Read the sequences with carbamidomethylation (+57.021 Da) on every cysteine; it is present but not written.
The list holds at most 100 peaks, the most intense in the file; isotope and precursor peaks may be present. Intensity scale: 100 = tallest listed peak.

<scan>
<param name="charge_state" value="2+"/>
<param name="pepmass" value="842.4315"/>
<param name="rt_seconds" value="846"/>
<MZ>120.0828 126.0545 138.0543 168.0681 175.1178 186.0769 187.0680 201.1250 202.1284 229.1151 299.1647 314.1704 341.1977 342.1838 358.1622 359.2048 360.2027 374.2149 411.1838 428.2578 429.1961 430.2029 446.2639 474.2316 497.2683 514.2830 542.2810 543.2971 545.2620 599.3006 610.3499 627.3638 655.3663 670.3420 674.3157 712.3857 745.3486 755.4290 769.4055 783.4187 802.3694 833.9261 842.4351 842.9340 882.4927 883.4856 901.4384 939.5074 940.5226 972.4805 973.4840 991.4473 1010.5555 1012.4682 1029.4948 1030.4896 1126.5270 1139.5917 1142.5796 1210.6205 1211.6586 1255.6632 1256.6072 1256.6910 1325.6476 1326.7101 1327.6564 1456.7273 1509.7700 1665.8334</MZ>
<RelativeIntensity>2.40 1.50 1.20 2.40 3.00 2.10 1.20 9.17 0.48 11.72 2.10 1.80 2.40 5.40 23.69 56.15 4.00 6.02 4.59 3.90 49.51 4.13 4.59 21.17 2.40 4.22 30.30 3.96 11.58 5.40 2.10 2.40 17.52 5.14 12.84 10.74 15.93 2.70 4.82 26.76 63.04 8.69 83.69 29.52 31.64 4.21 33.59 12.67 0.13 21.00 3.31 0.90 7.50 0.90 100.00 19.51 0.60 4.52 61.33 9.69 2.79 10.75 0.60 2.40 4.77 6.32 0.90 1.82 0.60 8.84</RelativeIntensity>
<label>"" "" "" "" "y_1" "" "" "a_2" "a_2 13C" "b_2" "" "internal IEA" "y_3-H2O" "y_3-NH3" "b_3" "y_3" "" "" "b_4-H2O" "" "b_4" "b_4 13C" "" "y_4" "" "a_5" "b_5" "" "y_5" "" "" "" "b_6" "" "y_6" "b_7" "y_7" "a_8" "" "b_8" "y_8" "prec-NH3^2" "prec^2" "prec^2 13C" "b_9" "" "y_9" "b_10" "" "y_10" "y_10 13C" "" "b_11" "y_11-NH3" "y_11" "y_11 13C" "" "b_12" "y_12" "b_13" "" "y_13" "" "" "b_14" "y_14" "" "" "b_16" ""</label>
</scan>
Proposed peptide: DIEAILGAVGAEADPSR
Confidence: 0.99
PTMs: none
Chemical formula: C71H118N20O27
Share of listed intensity explained: 91%
Bonds covered: 14 of 16
Order not fixed by the main ion series: D1-I2, P15-S16

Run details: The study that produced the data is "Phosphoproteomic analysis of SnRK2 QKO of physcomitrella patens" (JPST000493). Sample conditions: organism: Physcomitrella patens. The enzyme used for digestion was trypsin. The experiment used TripleTOF 5600 as its mass spectrometer.